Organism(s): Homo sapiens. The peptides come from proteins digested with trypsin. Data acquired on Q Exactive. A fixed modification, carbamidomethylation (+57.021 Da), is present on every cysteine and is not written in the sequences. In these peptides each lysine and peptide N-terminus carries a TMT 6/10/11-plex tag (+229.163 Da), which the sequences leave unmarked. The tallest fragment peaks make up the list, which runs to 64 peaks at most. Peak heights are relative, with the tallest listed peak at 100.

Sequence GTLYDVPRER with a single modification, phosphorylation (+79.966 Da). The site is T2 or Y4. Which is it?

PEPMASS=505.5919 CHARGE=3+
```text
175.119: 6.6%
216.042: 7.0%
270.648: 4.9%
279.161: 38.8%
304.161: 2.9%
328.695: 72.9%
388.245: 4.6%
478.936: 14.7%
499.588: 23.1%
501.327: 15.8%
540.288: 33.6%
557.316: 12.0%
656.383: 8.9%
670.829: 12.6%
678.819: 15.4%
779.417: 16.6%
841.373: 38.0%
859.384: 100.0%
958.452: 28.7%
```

Y4 is the modified position, so the peptide reads GTLY(ph)DVPRER. b2 at 388.245 and b3 at 501.327 can be explained by Y4 but not by T2.

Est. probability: 0.99
Ion assignments:
y1 175.119
Imm-Y(ph) 216.042
y4-17^2+ 270.648
y4^2+ 279.161
y2 304.161
y5^2+ 328.695
b2 388.245
precursor-18^3+ 499.588
b3 501.327
y4-17 540.288
y4 557.316
y5 656.383
b9^2+ 670.829
b5-18 841.373
b5 859.384
b6 958.452